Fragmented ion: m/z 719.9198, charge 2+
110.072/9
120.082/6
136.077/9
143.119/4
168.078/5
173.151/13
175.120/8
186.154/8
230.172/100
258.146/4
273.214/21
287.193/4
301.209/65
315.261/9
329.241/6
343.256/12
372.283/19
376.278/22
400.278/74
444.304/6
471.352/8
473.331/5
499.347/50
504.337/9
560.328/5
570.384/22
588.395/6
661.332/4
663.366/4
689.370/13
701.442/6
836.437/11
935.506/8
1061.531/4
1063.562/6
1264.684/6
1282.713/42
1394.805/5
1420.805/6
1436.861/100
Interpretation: [TMT6plex]-GTTAEFVQK[TMT6plex]
Confidence: 90%
Competing matches: n/a
Mods: a TMT 6/10/11-plex tag on the N-terminus and a TMT 6/10/11-plex tag on K9 | Calculated mass: 1437.8233 Da | Error: +1.2 ppm | Matched intensity: 25% | Bond coverage: 6 of 8 | Species: Cupriavidus necator | Observed mass: 1437.825 Da | Stretches of unproven order: T2-A4
Fragment matches: 120.08 = Imm-F | 230.17 = whole tag | 287.19 = b(1)+ | 376.28 = y(1)+ | 504.34 = y(2)+ | 560.33 = b(4)+ | 689.37 = b(5)+ | 836.44 = b(6)+ | 935.51 = b(7)+ | 1063.56 = b(8)+

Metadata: Sample origin: Cupriavidus necator H16. Sample conditions: strain: H16; material: cells. Enzymatic digestion was performed using trypsin. The instrument was Q Exactive. Where isotope peaks gave a fragment's charge, it was converted to its singly charged m/z.